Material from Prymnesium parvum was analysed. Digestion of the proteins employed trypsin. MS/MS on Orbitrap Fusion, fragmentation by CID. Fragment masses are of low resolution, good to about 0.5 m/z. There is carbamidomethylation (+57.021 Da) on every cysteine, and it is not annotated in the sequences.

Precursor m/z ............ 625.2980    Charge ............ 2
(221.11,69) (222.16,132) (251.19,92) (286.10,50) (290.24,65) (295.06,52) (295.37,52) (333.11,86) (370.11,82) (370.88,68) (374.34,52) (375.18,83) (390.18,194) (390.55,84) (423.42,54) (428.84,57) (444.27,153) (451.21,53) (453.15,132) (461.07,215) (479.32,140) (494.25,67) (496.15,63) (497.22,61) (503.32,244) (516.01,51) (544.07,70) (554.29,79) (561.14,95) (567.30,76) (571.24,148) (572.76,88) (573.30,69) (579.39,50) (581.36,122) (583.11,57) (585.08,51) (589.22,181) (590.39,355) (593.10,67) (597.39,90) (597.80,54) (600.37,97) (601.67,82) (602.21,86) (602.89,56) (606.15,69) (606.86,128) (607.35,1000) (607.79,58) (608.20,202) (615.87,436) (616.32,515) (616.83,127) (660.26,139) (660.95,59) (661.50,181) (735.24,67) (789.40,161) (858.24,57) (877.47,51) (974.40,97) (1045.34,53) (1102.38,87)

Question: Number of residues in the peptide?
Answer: Length: 12 residues.

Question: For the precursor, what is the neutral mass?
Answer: Take the m/z, subtract 1.00728, multiply what remains by 2, and you get 1248.581 Da.

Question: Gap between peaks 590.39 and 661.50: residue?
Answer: The gap equals 71.11 and corresponds to alanine (A), which has a residue mass of 71.04.

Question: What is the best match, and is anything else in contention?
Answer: GAM[Oxidation]NAQASLSQR (confidence 0.99)

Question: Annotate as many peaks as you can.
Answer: precursor-H2O++ 616.32, y5+ 590.39, y4+ 503.32, b5+ 461.07, y3+ or b4+ 390.18, b6+ 589.22, y6+ 661.50, y7+ 789.40, b5-NH3+ 444.27, b6-H2O+ 571.24, b7+ 660.26, y9+ 974.40, y10++ or a6+ 561.14, y5-NH3+ 573.30, y2-NH3+ 286.10

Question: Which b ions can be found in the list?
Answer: b5, b6 and b7.

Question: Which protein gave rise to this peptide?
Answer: Magnesium transporter (AB1Y20_022624, A0AB34JGS3), residues 372 to 383.

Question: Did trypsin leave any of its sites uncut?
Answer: No site was missed.

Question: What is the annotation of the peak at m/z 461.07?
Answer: The peak at m/z 461.07 is the ion b5+, which here means the first 5 residues (GAMNA), charge 1+.